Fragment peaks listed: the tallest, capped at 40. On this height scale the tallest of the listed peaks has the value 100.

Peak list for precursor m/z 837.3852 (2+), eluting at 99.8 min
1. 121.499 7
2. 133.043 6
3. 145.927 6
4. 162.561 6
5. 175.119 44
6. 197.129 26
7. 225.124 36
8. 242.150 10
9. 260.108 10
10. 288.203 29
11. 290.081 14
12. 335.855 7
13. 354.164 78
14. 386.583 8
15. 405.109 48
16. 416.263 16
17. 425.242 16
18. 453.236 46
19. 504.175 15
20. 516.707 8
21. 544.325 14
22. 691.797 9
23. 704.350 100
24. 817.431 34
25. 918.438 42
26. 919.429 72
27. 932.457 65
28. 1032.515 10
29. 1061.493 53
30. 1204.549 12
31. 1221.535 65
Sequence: (-17.03)-QLEVC(+57.02)EDIC(+57.02)QQIR
P(correct): 0.99
Modifications: cyclisation to pyroglutamate on the N-terminus, carbamidomethylation on C5 and carbamidomethylation on C9 | Elemental formula: C68H112N20O25S2 | Monoisotopic mass: 1672.7549 Da | Precursor error: +0.6 ppm | Intensity explained: 79% | Backbone bonds with an ion: 11 of 12 | From protein: Phospho-2-dehydro-3-deoxyheptonate aldolase, Trp-sensitive (aroH, Q8X5W4) | Protein's organism: Escherichia coli | Observed mass: 1672.756 Da | Order not fixed by the main ion series: Q1-L2
Assigned peaks: y5 at 704.350; b3 at 354.164; y9 at 1221.535; y7 at 932.457; y8 at 1061.493; int. C(+57.02)ED at 405.109; b4 at 453.236; y1 at 175.119; b2 at 225.124; y6 at 817.431; y2 at 288.203; a2 at 197.129; a4 at 425.242; y3 at 416.263; int. VC(+57.02)ED at 504.175; int. C(+57.02)E at 290.081; y4 at 544.325; int. QI at 242.150; int. VC(+57.02) at 260.108; immonium C(cam) at 133.043

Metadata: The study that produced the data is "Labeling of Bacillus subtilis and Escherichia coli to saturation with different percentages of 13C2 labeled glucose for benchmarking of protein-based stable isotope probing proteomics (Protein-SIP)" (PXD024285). Organisms in this study: Escherichia coli and Bacillus subtilis subsp. subtilis 6051-HGW. Conditions of this sample: strain: K12; material: cells; medium: M9 minimal medium with glucose; treatment: glucose-2-13C labeling; dose: 0% 13C2 glucose (natural abundance). Protein digestion was performed with trypsin. Fragmentation by HCD; spectra measured on Q Exactive Plus.